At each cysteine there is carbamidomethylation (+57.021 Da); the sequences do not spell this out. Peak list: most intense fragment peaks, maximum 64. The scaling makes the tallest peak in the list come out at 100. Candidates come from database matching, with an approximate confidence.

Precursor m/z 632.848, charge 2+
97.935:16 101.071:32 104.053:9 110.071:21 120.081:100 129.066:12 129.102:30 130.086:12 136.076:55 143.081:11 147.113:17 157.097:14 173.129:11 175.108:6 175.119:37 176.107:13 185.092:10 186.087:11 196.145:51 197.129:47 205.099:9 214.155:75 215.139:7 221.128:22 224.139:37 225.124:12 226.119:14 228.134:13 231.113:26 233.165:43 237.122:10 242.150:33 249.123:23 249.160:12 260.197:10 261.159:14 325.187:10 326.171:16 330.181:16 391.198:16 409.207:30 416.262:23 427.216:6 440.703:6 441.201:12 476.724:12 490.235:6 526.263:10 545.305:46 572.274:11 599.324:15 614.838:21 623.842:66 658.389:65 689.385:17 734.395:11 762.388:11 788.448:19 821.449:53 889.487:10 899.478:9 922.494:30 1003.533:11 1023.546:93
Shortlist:
1. QLTTYIEQLR - very strong
Elemental formula: C56H93N15O18
Intensity explained: 49%
Backbone bonds with an ion: 7 of 9
Source protein: RNA helicase (NEMVEDRAFT_v1g95706, A7RWA7)
Protein's organism: Nematostella vectensis
Precursor neutral mass: 1263.681 Da
Residues whose order the peaks leave open: Q1-L2, Q8-L9
Marked peaks:
97.935 16 unknown
101.071 32 a1
104.053 9 unknown
110.071 21 unknown
120.081 100 unknown
129.066 12 unknown
129.102 30 unknown
130.086 12 unknown
136.076 55 Y immonium
143.081 11 unknown
147.113 17 unknown
157.097 14 unknown
173.129 11 unknown
175.108 6 unknown
175.119 37 y1
176.107 13 unknown
185.092 10 unknown
186.087 11 unknown
196.145 51 unknown
197.129 47 int. LT-H2O
205.099 9 unknown
214.155 75 a2
215.139 7 int. LT
221.128 22 unknown
224.139 37 b2-H2O
225.124 12 b2-NH3
226.119 14 unknown
228.134 13 unknown
231.113 26 unknown
233.165 43 unknown
237.122 10 unknown
242.150 33 b2
249.123 23 unknown
249.160 12 unknown
260.197 10 unknown
261.159 14 unknown
325.187 10 b3-H2O
326.171 16 b3-NH3
330.181 16 unknown
391.198 16 unknown
409.207 30 unknown
416.262 23 y3
427.216 6 b4-NH3
440.703 6 unknown
441.201 12 unknown
476.724 12 unknown
490.235 6 unknown
526.263 10 unknown
545.305 46 y4
572.274 11 unknown
599.324 15 unknown
614.838 21 unknown
623.842 66 precursor-H2O++
658.389 65 y5
689.385 17 unknown
734.395 11 unknown
762.388 11 unknown
788.448 19 unknown
821.449 53 y6
889.487 10 unknown
899.478 9 unknown
922.494 30 y7
1003.533 11 unknown
1023.546 93 y8

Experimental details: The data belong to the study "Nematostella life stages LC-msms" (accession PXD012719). The sample was sourced from Nematostella vectensis. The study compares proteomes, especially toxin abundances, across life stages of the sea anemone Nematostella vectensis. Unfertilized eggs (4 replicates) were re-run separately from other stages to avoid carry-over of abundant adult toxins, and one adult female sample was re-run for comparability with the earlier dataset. Digest: trypsin. The instrument in this experiment was Q Exactive; ions were fragmented by HCD.